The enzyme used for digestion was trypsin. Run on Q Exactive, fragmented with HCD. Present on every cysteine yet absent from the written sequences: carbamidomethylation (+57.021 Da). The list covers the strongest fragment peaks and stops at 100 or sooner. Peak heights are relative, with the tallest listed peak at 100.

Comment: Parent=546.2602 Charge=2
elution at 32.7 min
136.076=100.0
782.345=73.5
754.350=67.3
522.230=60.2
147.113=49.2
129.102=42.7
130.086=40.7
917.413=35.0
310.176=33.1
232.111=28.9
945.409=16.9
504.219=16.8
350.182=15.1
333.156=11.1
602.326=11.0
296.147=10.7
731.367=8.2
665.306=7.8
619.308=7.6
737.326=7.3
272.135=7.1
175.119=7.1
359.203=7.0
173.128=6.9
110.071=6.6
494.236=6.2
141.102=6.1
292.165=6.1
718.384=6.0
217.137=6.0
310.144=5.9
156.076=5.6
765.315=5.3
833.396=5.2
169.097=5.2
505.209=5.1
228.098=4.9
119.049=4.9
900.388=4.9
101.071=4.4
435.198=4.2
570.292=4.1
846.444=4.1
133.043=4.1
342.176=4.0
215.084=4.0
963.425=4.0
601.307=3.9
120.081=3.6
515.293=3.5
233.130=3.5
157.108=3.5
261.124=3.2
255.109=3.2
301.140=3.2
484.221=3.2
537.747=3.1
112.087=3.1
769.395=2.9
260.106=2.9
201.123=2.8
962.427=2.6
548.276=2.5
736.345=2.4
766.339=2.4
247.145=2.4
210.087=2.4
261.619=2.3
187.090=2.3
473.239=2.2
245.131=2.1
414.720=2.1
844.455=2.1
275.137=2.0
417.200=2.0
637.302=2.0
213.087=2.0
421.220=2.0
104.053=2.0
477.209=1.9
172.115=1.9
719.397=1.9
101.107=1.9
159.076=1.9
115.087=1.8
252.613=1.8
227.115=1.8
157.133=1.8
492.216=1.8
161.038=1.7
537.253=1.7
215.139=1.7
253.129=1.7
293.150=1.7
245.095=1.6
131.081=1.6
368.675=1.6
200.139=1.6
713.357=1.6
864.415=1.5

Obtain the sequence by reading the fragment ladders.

Converting the precursor at m/z 546.2602 (2+) to neutral mass gives 1090.506 Da.

y series | from C-terminus | start H2O + H+ (19.018):
y1 147.113: +128.095 = K
y2 310.176: +163.063 = Y
y3 473.239: +163.063 = Y
y4 570.292: +97.053 = P
Going from the last y ion to the whole peptide (MH+): 521.22 = a gap of unknown composition

In the b series, reading runs from the N-terminus and begins at a proton (1.007):
b2 272.135: +271.128 = possibly D + R (order not shown)
b3 435.198: +163.063 = Y
b4 522.230: +87.032 = S
b6 782.345: +260.115 = possibly L/I + M(+15.99), or P + Y (order not shown)
b7 945.409: +163.064 = Y
The gap from the last b ion to the whole peptide (MH+, less water) is 128.09, which corresponds to K

That gives <271.128>YSPYYK; these steps do not settle the rest.

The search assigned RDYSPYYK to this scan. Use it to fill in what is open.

- RD: calculated 271.128, observed 271.128
Its calculated mass is 1090.508 Da, and the precursor gives 1090.506.

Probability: 99%
Fragment annotation: 101.107 (immonium K) | 112.087 (immonium R-NH3) | 129.102 (y1-H2O) | 130.086 (y1-NH3) | 136.076 (immonium Y) | 147.113 (y1) | 233.130 (PY-CO internal) | 252.613 (b4-H2O++) | 255.109 (b2-NH3) | 261.124 (PY internal) | 261.619 (b4++) | 272.135 (b2) | 292.165 (y2-H2O) | 293.150 (y2-NH3) | 301.140 (b5-H2O++) | 310.144 (b5++) | 310.176 (y2) | 435.198 (b3) | 473.239 (y3) | 494.236 (a4) | 504.219 (b4-H2O) | 505.209 (b4-NH3) | 522.230 (b4) | 537.253 (p-H2O++) | 537.747 (p-NH3++) | 570.292 (y4) | 754.350 (a6) | 765.315 (b6-NH3) | 782.345 (b6) | 917.413 (a7) | 945.409 (b7)